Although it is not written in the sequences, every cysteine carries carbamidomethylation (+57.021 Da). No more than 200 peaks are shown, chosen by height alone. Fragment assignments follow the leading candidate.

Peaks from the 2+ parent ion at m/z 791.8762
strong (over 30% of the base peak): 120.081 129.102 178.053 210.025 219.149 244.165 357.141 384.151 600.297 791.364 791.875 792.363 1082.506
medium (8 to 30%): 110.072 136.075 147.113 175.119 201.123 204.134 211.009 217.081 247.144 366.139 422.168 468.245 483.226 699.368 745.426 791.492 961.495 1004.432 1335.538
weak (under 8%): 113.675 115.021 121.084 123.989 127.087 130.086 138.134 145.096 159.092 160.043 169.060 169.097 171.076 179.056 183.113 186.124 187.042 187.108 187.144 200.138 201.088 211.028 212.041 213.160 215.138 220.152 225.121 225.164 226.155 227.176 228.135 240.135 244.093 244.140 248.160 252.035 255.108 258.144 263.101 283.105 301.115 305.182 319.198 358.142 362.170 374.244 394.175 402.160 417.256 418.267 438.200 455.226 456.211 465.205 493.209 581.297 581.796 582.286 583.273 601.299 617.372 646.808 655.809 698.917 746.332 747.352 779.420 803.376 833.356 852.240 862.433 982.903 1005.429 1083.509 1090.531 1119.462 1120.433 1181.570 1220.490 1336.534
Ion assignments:
- F immonium, 120.08
- p++, 791.88
- Y immonium, 136.08
- b3, 422.17
- y1, 175.12
- y8, 961.50
- y6, 745.43
- y9, 1090.53
- b4, 493.21
- y5, 617.37
- y10++, 581.30
- a3, 394.18
- y3, 417.26
- y10++ isotope, 581.80
- F immonium isotope, 121.08
Top hit: [-17.0265]-QYFAETDQTVNKR - confident
Elemental formula: C69H103N19O24
Intensity explained: 19%
Bonds covered: 7 of 12
Observed mass: 1581.738 Da
Order not fixed by the main ion series: Q1-F3, T6-D7, T9-V10, N11-K12

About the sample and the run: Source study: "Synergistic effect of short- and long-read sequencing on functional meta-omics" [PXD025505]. Experimental condition: organism: human gut metagenome; material: feces; clinical group: healthy; extract: protein fraction from sequential DNA/RNA/protein extraction, in-gel tryptic digest. Proteins were cut into peptides with trypsin. The instrument used was Q Exactive HF.